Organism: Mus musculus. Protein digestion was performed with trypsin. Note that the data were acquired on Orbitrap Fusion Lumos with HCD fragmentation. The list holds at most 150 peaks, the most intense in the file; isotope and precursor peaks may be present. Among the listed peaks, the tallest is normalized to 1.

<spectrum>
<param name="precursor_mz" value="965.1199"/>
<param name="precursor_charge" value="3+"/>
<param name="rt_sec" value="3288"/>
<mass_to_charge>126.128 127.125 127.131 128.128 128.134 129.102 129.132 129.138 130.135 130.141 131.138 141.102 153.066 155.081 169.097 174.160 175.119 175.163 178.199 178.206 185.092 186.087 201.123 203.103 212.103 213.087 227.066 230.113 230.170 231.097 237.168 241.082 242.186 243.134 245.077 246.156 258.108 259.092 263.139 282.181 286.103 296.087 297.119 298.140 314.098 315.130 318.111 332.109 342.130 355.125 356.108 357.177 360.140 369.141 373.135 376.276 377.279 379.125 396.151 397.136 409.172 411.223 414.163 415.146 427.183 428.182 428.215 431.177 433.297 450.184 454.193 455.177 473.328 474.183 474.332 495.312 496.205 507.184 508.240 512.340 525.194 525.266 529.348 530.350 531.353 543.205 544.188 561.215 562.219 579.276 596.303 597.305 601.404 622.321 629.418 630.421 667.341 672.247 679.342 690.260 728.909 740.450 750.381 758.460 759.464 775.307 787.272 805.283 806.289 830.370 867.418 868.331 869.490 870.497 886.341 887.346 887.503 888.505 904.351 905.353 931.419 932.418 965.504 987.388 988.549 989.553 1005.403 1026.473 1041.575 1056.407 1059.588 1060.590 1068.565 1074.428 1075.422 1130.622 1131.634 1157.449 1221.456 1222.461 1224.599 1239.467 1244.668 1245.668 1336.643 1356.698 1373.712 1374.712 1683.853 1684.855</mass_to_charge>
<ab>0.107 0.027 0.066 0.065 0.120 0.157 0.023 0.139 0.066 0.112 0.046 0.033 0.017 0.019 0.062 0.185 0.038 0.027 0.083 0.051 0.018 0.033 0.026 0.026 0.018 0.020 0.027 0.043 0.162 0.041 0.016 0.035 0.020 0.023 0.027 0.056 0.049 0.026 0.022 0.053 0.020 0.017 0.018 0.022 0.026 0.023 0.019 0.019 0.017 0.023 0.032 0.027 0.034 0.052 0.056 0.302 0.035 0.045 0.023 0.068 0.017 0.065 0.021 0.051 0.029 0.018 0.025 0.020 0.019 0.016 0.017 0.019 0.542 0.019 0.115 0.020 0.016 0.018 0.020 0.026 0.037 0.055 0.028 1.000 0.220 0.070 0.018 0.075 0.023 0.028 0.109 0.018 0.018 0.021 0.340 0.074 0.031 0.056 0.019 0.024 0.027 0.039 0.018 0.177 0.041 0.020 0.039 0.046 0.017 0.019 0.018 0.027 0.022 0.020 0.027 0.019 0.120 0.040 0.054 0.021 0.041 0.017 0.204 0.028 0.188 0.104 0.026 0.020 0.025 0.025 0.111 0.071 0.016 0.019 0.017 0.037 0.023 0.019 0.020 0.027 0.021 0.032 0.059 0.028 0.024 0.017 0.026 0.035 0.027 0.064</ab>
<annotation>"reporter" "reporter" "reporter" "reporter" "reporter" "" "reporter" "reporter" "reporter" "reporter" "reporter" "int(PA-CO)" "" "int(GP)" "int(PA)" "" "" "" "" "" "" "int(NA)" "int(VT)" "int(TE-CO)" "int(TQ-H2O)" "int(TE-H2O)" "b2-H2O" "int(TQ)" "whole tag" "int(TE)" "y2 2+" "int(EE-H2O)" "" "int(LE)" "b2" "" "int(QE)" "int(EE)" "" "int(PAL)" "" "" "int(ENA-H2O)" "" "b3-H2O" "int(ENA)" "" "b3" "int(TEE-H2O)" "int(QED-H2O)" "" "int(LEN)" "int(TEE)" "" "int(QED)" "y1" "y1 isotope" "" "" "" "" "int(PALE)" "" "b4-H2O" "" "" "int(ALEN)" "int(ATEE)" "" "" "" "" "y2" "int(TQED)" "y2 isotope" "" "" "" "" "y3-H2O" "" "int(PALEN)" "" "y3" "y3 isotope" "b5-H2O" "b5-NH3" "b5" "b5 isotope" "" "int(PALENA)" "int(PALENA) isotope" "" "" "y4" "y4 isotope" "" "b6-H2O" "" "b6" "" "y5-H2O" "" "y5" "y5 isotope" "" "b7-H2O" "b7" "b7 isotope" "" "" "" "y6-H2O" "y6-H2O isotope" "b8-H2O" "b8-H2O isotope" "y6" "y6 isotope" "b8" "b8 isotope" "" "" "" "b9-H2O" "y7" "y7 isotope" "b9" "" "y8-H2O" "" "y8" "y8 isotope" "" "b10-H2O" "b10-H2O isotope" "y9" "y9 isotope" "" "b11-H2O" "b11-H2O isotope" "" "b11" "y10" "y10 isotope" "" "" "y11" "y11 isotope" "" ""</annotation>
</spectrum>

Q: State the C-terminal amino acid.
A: Residue: lysine (K).

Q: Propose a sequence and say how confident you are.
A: EDSTQEDVTSM[Oxidation]PALENAATEEVGPK[TMT6plex]
How sure: confident, 99%

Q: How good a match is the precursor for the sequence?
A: Calc. m/z 965.1201, error -0.2 ppm.